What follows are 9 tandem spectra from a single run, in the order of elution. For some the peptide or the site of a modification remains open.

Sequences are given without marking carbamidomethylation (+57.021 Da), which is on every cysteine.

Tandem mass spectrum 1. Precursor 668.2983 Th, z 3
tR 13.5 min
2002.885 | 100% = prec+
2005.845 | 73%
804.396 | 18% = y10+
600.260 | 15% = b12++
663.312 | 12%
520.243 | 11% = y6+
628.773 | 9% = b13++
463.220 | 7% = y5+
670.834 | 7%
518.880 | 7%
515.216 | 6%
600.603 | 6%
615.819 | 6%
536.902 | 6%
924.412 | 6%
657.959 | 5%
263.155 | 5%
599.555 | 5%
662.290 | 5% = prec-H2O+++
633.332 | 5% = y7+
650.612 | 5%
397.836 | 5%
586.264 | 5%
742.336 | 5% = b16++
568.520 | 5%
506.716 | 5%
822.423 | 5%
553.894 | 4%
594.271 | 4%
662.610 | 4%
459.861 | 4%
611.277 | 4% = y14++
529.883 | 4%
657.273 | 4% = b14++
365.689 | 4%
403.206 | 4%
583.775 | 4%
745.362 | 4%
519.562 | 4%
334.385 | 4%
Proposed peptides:
1. TSSSSM[Oxidation]KGSCGIGGGIGGGSSR, very likely
Molecular formula: C75H131N27O33S2 | Bond coverage: 7 of 21

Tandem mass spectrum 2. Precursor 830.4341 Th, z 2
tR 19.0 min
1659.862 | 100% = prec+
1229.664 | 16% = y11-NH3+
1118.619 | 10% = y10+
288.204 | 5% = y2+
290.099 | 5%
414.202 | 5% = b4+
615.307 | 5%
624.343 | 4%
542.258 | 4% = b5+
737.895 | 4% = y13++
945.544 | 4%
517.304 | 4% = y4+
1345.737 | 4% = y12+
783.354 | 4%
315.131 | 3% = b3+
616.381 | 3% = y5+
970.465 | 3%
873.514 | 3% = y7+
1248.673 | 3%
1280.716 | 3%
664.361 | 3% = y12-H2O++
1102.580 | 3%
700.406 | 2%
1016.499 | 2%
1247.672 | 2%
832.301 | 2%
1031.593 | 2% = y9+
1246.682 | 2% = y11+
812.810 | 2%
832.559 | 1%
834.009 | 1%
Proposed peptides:
1. GQEVQSSAKEVTQLR, near certain
Molecular formula: C68H118N22O26 | Bond coverage: 9 of 14 | Taxon: Homo sapiens

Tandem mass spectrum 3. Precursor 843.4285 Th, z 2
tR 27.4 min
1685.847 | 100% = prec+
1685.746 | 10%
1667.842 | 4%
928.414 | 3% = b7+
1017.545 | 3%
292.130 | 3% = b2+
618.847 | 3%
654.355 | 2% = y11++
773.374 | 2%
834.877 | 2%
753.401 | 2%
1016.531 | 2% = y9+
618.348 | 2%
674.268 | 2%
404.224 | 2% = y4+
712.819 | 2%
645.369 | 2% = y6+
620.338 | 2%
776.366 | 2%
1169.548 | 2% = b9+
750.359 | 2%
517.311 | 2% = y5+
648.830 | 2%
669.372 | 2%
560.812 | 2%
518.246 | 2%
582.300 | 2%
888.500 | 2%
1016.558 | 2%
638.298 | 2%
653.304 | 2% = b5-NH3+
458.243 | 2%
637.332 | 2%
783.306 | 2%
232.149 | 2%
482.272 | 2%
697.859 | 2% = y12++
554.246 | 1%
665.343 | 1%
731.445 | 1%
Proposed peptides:
1. YQSKYEELQITAGR, very likely
Molecular formula: C74H116N20O25 | Bond coverage: 7 of 13 | Taxon: Homo sapiens

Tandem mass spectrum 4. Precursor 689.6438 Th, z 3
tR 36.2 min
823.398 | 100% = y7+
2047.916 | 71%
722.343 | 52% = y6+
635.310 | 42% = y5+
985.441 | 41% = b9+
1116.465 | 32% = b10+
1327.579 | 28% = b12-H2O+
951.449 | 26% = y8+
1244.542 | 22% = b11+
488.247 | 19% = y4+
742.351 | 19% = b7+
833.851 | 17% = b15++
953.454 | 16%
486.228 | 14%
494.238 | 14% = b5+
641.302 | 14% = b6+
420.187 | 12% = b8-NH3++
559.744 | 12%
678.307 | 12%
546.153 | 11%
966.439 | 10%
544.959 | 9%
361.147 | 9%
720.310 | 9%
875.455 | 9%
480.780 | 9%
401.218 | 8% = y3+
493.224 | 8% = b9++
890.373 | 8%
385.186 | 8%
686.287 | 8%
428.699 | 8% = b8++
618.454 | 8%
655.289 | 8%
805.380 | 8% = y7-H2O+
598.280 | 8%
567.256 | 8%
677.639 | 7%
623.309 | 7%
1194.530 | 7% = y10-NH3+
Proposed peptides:
1. HTPGTFTNQ[Deamidated]MQTSFSEPR, likely
2. HTPGTFTN[Deamidated]QMQTSFSEPR, long shot
Same sequence; the site is what is uncertain.

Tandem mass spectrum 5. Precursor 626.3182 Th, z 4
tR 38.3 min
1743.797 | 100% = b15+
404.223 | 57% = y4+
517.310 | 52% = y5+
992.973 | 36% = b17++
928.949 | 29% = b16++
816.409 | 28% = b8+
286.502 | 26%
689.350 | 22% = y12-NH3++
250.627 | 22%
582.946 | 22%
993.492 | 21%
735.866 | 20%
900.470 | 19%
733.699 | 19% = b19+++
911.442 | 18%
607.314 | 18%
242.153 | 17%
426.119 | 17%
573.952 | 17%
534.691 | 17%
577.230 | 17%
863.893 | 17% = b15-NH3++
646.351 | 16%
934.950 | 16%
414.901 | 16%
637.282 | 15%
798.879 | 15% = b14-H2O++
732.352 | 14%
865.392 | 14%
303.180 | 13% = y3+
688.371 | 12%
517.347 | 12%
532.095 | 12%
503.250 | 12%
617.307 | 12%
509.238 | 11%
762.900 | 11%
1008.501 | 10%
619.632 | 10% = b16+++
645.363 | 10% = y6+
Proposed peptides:
1. SKAEAESLYQSKYEELQITAGR picked at isotope +1, toss-up
2. SKAEAESLYQSKYEELQ[Deamidated]ITAGR, long shot
A deamidated peptide is hard to tell from a heavier isotope of the unmodified one.
Taxon: Homo sapiens

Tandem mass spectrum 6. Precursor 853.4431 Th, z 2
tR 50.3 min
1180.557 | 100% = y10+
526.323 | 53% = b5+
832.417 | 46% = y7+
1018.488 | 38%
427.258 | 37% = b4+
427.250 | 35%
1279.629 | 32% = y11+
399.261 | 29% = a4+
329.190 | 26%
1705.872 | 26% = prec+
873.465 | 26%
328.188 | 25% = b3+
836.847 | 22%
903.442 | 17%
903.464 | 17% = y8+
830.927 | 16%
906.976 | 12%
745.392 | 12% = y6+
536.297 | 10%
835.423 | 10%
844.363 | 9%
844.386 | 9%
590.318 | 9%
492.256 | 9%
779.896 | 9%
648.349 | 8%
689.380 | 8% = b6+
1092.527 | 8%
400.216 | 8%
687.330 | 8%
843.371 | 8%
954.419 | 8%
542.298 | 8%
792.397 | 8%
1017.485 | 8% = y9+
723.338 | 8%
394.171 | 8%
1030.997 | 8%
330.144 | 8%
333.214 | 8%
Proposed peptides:
1. VLDVVYNASNN[Deamidated]ELVR, toss-up
2. VLDVVYNASN[Deamidated]NELVR, toss-up
Same sequence; the site is what is uncertain.
Taxon: Arabidopsis thaliana

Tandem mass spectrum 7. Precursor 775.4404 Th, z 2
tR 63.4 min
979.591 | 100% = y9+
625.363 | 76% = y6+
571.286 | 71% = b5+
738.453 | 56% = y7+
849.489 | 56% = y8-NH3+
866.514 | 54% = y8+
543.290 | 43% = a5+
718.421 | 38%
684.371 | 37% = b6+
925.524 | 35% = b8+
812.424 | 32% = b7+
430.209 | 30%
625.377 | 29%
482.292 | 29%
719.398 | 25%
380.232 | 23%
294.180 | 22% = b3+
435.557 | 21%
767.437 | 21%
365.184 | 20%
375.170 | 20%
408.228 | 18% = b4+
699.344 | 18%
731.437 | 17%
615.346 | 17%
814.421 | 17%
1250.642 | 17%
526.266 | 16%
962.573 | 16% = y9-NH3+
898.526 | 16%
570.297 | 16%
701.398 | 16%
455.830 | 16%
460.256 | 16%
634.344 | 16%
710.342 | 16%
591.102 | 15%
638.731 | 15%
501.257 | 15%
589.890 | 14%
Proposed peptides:
1. [Delta:H(2)C(2)]-LGPNYLQLPVNAPK, toss-up

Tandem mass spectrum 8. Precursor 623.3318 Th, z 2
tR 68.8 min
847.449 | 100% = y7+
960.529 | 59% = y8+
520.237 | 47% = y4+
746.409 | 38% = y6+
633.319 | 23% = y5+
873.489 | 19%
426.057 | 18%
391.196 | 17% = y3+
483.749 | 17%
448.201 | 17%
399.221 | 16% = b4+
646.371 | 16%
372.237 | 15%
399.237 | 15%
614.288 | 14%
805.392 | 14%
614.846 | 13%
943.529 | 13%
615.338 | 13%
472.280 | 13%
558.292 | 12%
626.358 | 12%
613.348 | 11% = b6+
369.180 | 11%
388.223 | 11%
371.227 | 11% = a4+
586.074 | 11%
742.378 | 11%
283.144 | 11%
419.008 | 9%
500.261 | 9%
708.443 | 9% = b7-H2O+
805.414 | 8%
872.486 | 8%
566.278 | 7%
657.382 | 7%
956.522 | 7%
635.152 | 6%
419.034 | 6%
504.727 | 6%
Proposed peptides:
1. GDILTLLESER, very likely
Molecular formula: C53H92N14O20 | Bond coverage: 6 of 10

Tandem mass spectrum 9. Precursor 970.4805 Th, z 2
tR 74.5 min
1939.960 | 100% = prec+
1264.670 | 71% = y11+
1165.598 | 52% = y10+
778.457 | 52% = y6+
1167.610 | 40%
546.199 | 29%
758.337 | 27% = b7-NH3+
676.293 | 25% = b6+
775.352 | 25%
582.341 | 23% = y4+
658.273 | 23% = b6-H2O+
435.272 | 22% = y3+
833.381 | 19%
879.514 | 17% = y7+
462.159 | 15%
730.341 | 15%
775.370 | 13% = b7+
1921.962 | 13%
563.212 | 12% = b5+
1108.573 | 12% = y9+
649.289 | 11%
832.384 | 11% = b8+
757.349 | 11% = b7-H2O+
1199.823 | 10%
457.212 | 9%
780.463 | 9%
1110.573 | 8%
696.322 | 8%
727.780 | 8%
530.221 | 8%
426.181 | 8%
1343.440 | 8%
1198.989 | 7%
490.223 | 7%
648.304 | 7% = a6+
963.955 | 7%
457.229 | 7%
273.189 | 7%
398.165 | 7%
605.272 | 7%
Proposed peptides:
1. EGNFDLVGNN[Deamidated]TPVFFIR, likely
2. EGNFDLVGN[Deamidated]NTPVFFIR, long shot
Same sequence; the site is what is uncertain.

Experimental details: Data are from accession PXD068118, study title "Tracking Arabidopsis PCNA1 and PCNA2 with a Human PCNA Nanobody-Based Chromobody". Species sampled: Arabidopsis thaliana. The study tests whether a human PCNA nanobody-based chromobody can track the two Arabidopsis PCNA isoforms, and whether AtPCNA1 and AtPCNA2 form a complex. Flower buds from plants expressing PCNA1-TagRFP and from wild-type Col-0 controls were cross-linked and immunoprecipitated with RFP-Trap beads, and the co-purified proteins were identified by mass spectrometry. The sample: material: flower buds; genotype: pPCNA1-PCNA1-TagRFP expressing; treatment: pull-down with RFP-Trap; extract: formaldehyde cross-linked RFP-Trap immunoprecipitate. Digestion was done with trypsin. Acquisition was done on timsTOF Pro 2.